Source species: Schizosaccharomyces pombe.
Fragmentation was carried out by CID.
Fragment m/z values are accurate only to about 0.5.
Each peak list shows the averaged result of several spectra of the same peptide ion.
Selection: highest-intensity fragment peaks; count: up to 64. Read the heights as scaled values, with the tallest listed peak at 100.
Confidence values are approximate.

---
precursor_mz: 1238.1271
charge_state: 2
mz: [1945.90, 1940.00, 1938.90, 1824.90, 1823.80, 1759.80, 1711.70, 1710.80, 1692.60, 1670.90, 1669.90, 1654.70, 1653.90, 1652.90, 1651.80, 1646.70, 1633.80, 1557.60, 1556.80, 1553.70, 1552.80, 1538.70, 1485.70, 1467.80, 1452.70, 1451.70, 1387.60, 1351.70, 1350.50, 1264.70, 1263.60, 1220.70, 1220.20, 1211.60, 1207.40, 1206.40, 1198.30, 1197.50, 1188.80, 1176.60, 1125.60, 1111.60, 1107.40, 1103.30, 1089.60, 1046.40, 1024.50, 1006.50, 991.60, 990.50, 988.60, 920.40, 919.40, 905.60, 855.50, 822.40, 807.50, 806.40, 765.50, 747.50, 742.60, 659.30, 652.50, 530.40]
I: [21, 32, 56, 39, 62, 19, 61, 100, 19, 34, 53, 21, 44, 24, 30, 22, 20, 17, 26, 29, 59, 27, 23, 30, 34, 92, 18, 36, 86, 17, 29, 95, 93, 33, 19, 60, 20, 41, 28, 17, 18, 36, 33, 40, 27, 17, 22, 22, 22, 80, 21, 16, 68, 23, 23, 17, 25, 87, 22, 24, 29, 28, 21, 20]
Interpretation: GPVIGIDLGTTTSC(cam)LAIM(ox)EGQTPK (99%)
Mods: carbamidomethylation on C14 and oxidation on M18 | Molecular formula: C105H179N27O37S2 | Intensity explained: 69% | Stretches of unproven order: G1-V3, I4-I6, C14-L15, G20-K24
Fragment ions: 530.40 is y5, 652.50 is b7, 659.30 is y6, 747.50 is b8-18, 765.50 is b8, 806.40 is y7, 807.50 is y7+i, 822.40 is b9, 905.60 is b10-18, 919.40 is y8, 920.40 is y8+i, 990.50 is y9, 991.60 is y9+i, 1006.50 is b11-18, 1024.50 is b11, 1111.60 is y21^2, 1125.60 is b12, 1263.60 is y11, 1264.70 is y11+i, 1350.50 is y12, 1351.70 is y12+i, 1451.70 is y13, 1452.70 is y13+i, 1467.80 is b15-18, 1485.70 is b15, 1538.70 is b16-18, 1552.80 is y14, 1553.70 is y14+i, 1556.80 is b16, 1651.80 is b17-18, 1652.90 is b17-18+i, 1653.90 is y15, 1669.90 is b17, 1670.90 is b17+i, 1710.80 is y16, 1711.70 is y16+i, 1823.80 is y17, 1824.90 is y17+i, 1938.90 is y18, 1940.00 is y18+i, 1945.90 is b19